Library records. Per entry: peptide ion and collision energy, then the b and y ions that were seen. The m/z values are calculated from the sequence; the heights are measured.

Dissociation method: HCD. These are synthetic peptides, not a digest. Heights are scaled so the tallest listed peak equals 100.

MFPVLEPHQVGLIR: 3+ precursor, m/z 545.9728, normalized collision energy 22
175.12 1 y1
279.12 14 b2
376.17 1 b3
411.75 1 y7^2
458.31 1 y4
460.28 7 y8^2
475.24 1 b4
524.80 1 y9^2
557.38 1 y5
581.34 9 y10^2
588.32 1 b5
630.87 4 y11^2
679.40 100 y12^2
685.44 1 y6
717.36 1 b6
752.94 4 y13^2
919.55 4 y8
1048.59 1 y9
1161.67 1 y10

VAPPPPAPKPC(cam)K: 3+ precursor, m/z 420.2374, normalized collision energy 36
147.11 7 y1
171.11 21 b2
202.60 2 y3^2
307.14 15 y2
315.18 10 y5^2
350.69 2 y6^2
365.22 1 b4
399.22 36 y7^2
404.20 87 y3
447.75 100 y8^2
462.27 1 b5
496.27 26 y9^2
532.29 7 y4
544.80 2 y10^2
629.34 49 y5
700.38 14 y6
797.43 63 y7
894.49 39 y8
991.54 6 y9

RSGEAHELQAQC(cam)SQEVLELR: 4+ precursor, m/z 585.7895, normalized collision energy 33
175.12 19 y1
265.67 3 y4^2
288.20 38 y2
319.65 13 b6^2
336.83 5 b9^3
384.18 41 b7^2
417.25 23 y3
430.20 7 b4
440.72 36 b8^2
456.54 4 b12^3
501.24 10 b5
504.75 100 b9^2
530.33 57 y4
540.27 64 b10^2
567.28 4 y9^2
571.25 3 b15^3
604.29 34 b11^2
629.40 40 y5
638.30 11 b6
684.31 8 b12^2
727.83 5 b13^2
758.44 43 y6
767.34 14 b7
791.85 4 b14^2
880.43 14 b8
886.50 14 y7
973.53 8 y8
1008.49 7 b9
1079.52 6 b10

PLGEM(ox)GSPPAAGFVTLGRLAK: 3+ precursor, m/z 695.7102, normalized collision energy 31
147.11 12 y1
211.14 17 b2
218.15 5 y2
268.17 9 b3
329.22 2 y6^2
331.23 2 y3
379.75 14 y7^2
397.21 13 b4
429.28 16 y8^2
487.34 2 y4
502.82 9 y9^2
531.33 12 y10^2
544.24 6 b5
544.36 38 y5
566.85 8 y11^2
601.27 4 b6
650.89 8 y13^2
657.44 32 y6
688.30 33 b7
699.42 87 y14^2
742.93 5 y15^2
758.49 100 y7
771.44 13 y16^2
785.35 5 b8
844.96 10 y17^2
857.56 44 y8
877.95 3 b18^2
909.48 3 y18^2
934.49 3 b19^2
937.99 20 y19^2
953.44 15 b10
970.01 2 b20^2
994.54 2 y20^2
1004.63 12 y9
1024.48 7 b11
1061.65 25 y10
1081.50 35 b12
1132.68 11 y11
1203.72 7 y12
1228.57 9 b13
1300.77 9 y13
1327.64 1 b14
1397.83 8 y14

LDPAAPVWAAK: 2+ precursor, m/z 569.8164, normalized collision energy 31
147.11 4 y1
218.15 4 y2
229.12 10 b2
289.19 4 y3
326.17 1 b3
336.20 3 y6^2
371.72 3 y7^2
397.21 1 b4
455.76 100 y9^2
468.25 3 b5
475.27 9 y4
513.27 1 y10^2
574.33 2 y5
664.37 2 b7
671.39 57 y6
742.42 44 y7
813.46 34 y8
910.51 26 y9
1025.54 2 y10

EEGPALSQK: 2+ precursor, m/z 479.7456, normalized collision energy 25
147.11 15 y1
259.09 20 b2
275.17 8 y2
316.11 2 b3
322.19 48 y6^2
350.70 77 y7^2
362.20 100 y3
415.22 2 y8^2
475.29 51 y4
484.20 1 b5
546.32 26 y5
597.29 1 b6
643.38 23 y6
700.40 74 y7
829.44 3 y8